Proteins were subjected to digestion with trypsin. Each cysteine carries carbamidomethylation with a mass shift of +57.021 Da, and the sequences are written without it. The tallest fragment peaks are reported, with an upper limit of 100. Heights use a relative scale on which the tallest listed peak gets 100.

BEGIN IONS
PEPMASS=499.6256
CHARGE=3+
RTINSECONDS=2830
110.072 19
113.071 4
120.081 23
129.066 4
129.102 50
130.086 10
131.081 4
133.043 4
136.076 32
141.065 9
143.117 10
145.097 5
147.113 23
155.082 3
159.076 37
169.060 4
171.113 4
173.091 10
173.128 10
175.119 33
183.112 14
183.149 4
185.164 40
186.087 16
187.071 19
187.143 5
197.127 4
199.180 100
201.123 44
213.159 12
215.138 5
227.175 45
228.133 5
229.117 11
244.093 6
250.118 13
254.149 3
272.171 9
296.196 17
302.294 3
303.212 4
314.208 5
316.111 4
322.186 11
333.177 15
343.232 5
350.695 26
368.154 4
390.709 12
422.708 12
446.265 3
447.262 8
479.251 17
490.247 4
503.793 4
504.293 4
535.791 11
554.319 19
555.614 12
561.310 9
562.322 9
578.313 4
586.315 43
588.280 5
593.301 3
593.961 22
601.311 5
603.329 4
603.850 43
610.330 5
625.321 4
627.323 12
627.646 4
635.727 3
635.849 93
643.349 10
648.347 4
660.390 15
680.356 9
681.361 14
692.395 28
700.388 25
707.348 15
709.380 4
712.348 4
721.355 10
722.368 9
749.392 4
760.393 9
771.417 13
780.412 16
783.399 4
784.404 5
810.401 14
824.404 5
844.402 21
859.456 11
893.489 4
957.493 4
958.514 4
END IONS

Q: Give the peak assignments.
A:
| m/z | ion |
|---|---|
| 199.180 | a2 |
| 635.849 | y10^2 |
| 227.175 | b2 |
| 603.850 | y10-64^2 |
| 586.315 | y9^2 |
| 175.119 | y1 |
| 692.395 | y11^2 |
| 844.402 | y6 |
| 110.072 | immonium H |
| 554.319 | y9-64^2 |
| 296.196 | internal-LVT-18 |
| 479.251 | y7^2 |
| 780.412 | y6-64 |
| 707.348 | y5 |
| 660.390 | y11-64^2 |
| 422.708 | y6^2 |
| 390.709 | y6-64^2 |
| 535.791 | y8^2 |
| 643.349 | y5-64 |
| 314.208 | internal-LVT |
| 957.493 | y7 |
| 303.212 | y2 |
| 893.489 | y7-64 |
| 578.313 | y4 |
| 504.293 | y8-64^2 13C |
| 503.793 | y8-64^2 |

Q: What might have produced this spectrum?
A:
  ILVTLLHEM(ox)QKR | 0.99